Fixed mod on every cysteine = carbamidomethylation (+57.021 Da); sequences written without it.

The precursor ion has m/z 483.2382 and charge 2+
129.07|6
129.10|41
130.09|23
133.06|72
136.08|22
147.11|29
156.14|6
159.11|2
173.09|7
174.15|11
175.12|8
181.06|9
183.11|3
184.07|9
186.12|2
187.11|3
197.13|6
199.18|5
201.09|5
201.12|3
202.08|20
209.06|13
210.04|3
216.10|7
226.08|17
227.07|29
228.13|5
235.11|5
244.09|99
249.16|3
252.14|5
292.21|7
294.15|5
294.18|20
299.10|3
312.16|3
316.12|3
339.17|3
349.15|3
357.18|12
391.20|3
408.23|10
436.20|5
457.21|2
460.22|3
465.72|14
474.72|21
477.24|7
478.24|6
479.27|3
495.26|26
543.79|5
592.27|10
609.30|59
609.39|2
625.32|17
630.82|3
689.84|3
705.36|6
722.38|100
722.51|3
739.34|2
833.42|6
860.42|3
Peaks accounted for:
m/z 147.11: y1 +K
m/z 294.18: y2 +F
m/z 408.23: y3 +N
m/z 495.26: y4 +S
m/z 609.30: y5 +N
m/z 722.38: y6 +L
m/z 244.09: b2 +DQ
m/z 357.18: b3 +L
m/z 129.10: y1-H2O
m/z 130.09: y1-NH3
m/z 391.20: y3-NH3
m/z 477.24: y4-H2O
m/z 592.27: y5-NH3
m/z 705.36: y6-NH3
m/z 833.42: y7-NH3
m/z 226.08: b2-H2O
m/z 227.07: b2-NH3
m/z 339.17: b3-H2O
m/z 216.10: a2
m/z 474.72: p-NH3++
m/z 184.07: int(NS-H2O)
m/z 202.08: int(NS)
m/z 228.13: int(LN)
m/z 316.12: int(NSN)
m/z 349.15: int(SNF)
Possible identities:
  DQLNSNFK (very strong, 99%)
Mods: none; Protein: Uncharacterized protein (DDB_G0289693, Q54H57); Organism: Dictyostelium discoideum; Precursor neutral mass: 964.462 Da

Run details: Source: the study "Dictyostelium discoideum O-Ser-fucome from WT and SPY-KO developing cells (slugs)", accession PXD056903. The sample analysed here came from Dictyostelium discoideum. Conditions of this sample: strain: AX3; genotype: wild type; treatment: immunoprecipitation with anti-O-Ser-fucose antibody; extract: anti-FOS immunoprecipitate. The peptides result from digestion with trypsin. Setup: Q Exactive Plus, HCD.